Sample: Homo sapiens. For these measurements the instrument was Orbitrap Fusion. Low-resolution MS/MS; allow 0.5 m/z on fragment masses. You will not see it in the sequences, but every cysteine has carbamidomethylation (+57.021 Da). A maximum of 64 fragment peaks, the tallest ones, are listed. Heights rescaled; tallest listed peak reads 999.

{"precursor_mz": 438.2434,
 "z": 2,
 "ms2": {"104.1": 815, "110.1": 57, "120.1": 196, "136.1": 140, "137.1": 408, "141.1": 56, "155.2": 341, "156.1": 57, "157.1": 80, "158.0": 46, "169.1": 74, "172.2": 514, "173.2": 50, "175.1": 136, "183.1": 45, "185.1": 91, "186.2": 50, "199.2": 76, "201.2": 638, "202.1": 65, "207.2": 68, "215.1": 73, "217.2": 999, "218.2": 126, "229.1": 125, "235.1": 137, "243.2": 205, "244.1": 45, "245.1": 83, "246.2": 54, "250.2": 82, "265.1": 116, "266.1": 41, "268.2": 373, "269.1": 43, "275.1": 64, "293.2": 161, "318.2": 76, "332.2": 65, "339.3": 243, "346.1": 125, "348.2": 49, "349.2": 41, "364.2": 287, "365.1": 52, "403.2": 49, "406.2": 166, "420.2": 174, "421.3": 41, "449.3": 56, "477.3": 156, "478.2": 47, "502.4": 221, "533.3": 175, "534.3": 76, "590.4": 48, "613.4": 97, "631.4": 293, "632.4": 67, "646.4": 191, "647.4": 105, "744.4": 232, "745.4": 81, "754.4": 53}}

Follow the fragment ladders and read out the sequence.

A neutral mass of 874.472 Da follows from the precursor at m/z 438.2434 with charge 2+.

The y-ion series, read from the C-terminus, with a start of 19.018 (water plus a proton):
y? 155.2: +136.2 = an unresolved gap
y? 268.2: +113.0 = L/I
y? 339.3: +71.1 = A
y? 502.4: +163.1 = Y
y? 631.4: +129.0 = E
y? 744.4: +113.0 = L/I
Delta (MH+ - last y): 131.1 = M

So far the sequence reads MLEYAL[136.2 Da], with masses in place of the unread parts. Leu and Ile weigh the same, so both are written L.

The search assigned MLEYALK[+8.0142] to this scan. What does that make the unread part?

- K[+8.0142]: calculated 136.109, observed 136.2
Its calculated mass is 874.471 Da, and the precursor gives 874.472.

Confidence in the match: confident
Peak identities:
imm Y	136.1
y1-H2O	137.1
y1	155.2
a2	217.2
b2	245.1
y2-H2O	250.2
y2	268.2
y3	339.3
y4	502.4
y5-H2O	613.4
y5	631.4
y5 isotope	632.4
y6	744.4
y6 isotope	745.4